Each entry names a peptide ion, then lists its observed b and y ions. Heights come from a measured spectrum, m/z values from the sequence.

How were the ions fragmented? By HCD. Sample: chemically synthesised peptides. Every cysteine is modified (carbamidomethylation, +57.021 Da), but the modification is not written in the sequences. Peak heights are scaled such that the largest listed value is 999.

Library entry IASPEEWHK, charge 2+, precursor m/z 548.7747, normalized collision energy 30
147.113 177 y1
185.128 801 b2
272.160 228 b3
284.172 233 y2
364.672 12 y5^2+
413.198 889 y6^2+
456.714 990 y7^2+
470.251 166 y3
492.233 104 y8^2+
599.294 190 y4
728.336 214 y5
813.378 9 b7
825.389 999 y6
912.421 947 y7
950.437 32 b8
983.458 503 y8

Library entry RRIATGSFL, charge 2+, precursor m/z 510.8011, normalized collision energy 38
132.102 865 y1
249.169 109 b4^2+
279.170 874 y2
299.693 132 b5^2+
313.210 107 b2
328.204 257 b6^2+
371.720 999 b7^2+
432.751 78 y8^2+
445.254 607 b8^2+
524.271 42 y5
655.400 217 b6
708.393 414 y7
742.432 132 b7
864.494 84 y8
889.500 68 b8

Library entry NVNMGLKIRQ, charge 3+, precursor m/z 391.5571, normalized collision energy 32
147.076 484 y1
214.119 145 b2
272.682 164 y4^2+
303.178 399 y2
329.224 50 y5^2+
357.735 572 y6^2+
416.262 999 y3
423.255 422 y7^2+
480.276 364 y8^2+
529.811 57 y9^2+
544.357 708 y4
657.441 161 y5
714.462 855 y6
845.503 164 y7
959.545 34 y8

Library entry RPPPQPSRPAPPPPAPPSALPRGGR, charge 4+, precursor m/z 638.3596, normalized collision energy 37
175.119 67 y1
254.161 60 b2
271.662 50 y5^2+
288.666 31 b5^2+
289.162 42 y3
328.204 28 y6^2+
362.205 60 b10^3+
394.556 137 b11^3+
424.911 68 y13^3+
426.907 40 b12^3+
455.764 119 y9^2+
457.261 59 y14^3+
458.759 230 b8^2+
459.258 137 b13^3+
489.612 148 y15^3+
504.291 828 y10^2+
542.316 90 y5
542.804 999 b10^2+
576.325 113 b5
588.336 156 y12^2+
591.331 72 b11^2+
636.862 347 y13^2+
639.857 31 b12^2+
659.038 52 y20^3+
685.389 217 y14^2+
726.437 34 y7
733.915 233 y15^2+
734.075 115 y22^3+
760.410 48 b7
766.426 218 y23^3+
772.428 739 b15^2+
798.777 241 y24^3+
813.469 37 y8
817.960 125 y17^2+
910.522 195 y9
1007.574 118 y10
1175.664 36 y12
1272.717 38 y13

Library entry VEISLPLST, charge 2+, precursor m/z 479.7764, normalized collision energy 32
120.066 860 y1
207.098 544 y2
229.118 999 b2
417.234 278 y4
429.234 246 b4
542.318 228 b5
639.371 138 b6

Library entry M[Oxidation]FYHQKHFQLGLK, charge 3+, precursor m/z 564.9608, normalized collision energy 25
147.113 625 y1
295.111 265 b2
317.218 133 y3
421.748 927 y7^2+
426.197 191 b6^2+
458.174 178 b3
485.795 89 y8^2+
494.727 116 b7^2+
549.825 185 y9^2+
558.361 167 y5
568.261 201 b8^2+
595.233 131 b4
618.354 406 y10^2+
699.886 999 y11^2+
705.429 380 y6
717.343 293 b11^2+
723.292 184 b5
773.420 284 y12^2+
773.885 567 b12^2+
842.488 252 y7
851.387 177 b6

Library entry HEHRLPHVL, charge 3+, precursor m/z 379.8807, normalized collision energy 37
132.102 346 y1
231.170 104 y2
267.109 672 b2
280.638 999 b4^2+
337.180 390 b5^2+
385.706 322 b6^2+
454.236 96 b7^2+
560.269 360 b4
673.353 255 b5
770.406 178 b6
907.465 26 b7

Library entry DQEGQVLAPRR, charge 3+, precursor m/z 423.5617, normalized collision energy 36
175.119 609 y1
214.640 100 y3^2+
244.093 297 b2
250.159 299 y4^2+
306.701 444 y5^2+
356.235 477 y6^2+
373.135 9 b3
420.264 132 y7^2+
428.273 242 y3
448.775 999 y8^2+
499.310 269 y4
513.296 548 y9^2+
612.394 270 y5
711.462 116 y6

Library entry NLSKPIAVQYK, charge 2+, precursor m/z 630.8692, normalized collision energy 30
147.113 100 y1
228.134 366 b2
310.176 175 y2
315.166 103 b3
409.742 66 y7^2+
412.255 17 b8^2+
438.235 94 y3
443.261 17 b4
473.790 69 y8^2+
476.285 12 b9^2+
517.306 60 y9^2+
537.303 58 y4
540.314 5 b5
573.848 40 y10^2+
608.340 101 y5
653.398 13 b6
721.424 34 y6
724.435 74 b7
818.477 999 y7
823.504 53 b8
946.572 117 y8
951.562 59 b9
1033.604 317 y9
1114.625 15 b10

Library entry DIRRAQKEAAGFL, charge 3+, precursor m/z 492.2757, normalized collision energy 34
132.102 499 y1
229.118 9 b2
271.164 6 b4^2+
279.170 139 y2
370.712 12 b6^2+
385.219 19 b3
434.759 49 b7^2+
499.281 81 b8^2+
534.799 91 b9^2+
541.320 228 b4
570.318 157 b10^2+
598.828 999 b11^2+
623.854 10 y11^2+
672.363 626 b12^2+

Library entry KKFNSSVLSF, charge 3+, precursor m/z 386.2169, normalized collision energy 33
129.102 307 b2^2+
166.086 999 y1
253.118 183 y2
257.197 39 b2
518.309 31 b4
605.341 75 b5
692.373 103 b6
791.441 155 b7

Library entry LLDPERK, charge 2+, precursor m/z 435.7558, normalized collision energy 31
147.113 12 y1
227.175 158 b2
265.158 160 y4^2+
303.214 48 y2
322.672 72 y5^2+
342.202 72 b3
362.703 3 b6^2+
379.214 52 y6^2+
432.257 20 y3
529.309 999 y4
568.298 2 b5
644.336 454 y5
724.399 3 b6
757.420 129 y6